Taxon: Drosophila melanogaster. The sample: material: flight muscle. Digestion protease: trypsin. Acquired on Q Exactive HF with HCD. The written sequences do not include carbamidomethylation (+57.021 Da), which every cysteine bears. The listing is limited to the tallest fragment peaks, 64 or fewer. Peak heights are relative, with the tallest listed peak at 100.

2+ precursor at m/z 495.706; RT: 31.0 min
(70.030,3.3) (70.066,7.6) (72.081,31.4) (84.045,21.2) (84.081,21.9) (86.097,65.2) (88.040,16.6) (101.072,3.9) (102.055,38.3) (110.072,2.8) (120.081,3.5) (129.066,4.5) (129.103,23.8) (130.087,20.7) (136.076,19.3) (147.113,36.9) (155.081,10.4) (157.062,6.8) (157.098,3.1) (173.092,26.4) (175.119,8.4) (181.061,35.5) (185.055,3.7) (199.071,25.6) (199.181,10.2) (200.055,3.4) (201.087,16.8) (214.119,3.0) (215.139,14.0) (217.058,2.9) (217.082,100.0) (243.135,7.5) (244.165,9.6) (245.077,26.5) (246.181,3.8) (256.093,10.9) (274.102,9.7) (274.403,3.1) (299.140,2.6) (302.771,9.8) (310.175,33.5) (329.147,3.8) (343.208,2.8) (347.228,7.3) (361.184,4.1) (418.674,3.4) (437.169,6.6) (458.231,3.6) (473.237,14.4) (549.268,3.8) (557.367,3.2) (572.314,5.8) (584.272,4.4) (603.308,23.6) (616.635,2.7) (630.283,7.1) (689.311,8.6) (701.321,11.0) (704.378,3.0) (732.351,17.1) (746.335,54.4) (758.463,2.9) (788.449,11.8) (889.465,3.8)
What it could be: {"DEGSEYYK": 0.99}
Chemical formula: C43H59N9O18; Taxon: Drosophila melanogaster; Observed mass: 989.397 Da; Order not fixed by the main ion series: D1-E2, S4-E5
Ion assignments: immonium E-H2O (84.045); immonium K-NH3 (84.081); a1 (88.040); immonium E (102.055); y1-H2O (129.103); y1-NH3 (130.087); immonium Y (136.076); y1 (147.113); a2 (217.082); b2 (245.077); a3 (274.102); y2 (310.175); internal GSEY (437.169); y3 (473.237); y4-H2O (584.272); y5 (689.311); y6 (746.335)